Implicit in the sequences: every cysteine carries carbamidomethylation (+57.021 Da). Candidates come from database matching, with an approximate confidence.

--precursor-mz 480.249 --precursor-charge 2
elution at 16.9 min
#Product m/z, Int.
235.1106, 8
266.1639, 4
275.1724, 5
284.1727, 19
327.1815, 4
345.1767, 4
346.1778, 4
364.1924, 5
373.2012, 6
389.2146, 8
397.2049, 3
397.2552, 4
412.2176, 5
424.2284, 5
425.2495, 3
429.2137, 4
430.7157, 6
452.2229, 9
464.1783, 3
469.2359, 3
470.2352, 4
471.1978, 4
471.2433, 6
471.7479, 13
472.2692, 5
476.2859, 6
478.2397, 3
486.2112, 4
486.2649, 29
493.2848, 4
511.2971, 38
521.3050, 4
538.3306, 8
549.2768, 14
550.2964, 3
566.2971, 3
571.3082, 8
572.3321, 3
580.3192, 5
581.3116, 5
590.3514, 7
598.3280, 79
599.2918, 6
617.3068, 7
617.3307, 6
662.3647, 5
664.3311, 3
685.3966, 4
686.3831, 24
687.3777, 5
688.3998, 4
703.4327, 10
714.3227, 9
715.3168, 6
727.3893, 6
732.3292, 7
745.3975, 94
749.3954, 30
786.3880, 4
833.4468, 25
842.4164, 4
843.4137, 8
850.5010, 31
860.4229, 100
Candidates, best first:
1. VDFSGGIHK, 0.99
Modifications: none; Monoisotopic mass: 958.4872 Da; Intensity explained: 48%; Cleavages seen: 6 of 8; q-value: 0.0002; Neutral mass: 958.483 Da
Marked peaks: 284.1727 y2+ | 373.2012 y7++ | 397.2552 y3+ | 430.7157 y8++ | 471.2433 precursor-H2O++ | 511.2971 y5+ | 580.3192 y6-H2O+ | 598.3280 y6+ | 727.3893 y7-H2O+ | 745.3975 y7+ | 842.4164 y8-H2O+ | 860.4229 y8+

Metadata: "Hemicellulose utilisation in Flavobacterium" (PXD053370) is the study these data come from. Derived from Flavobacterium sp. F52. Conditions of this sample: strain: DSM2064 (UW101); material: whole cells; medium: minimal A medium with xyloglucan. The digesting enzyme was trypsin. Acquired on Orbitrap Fusion.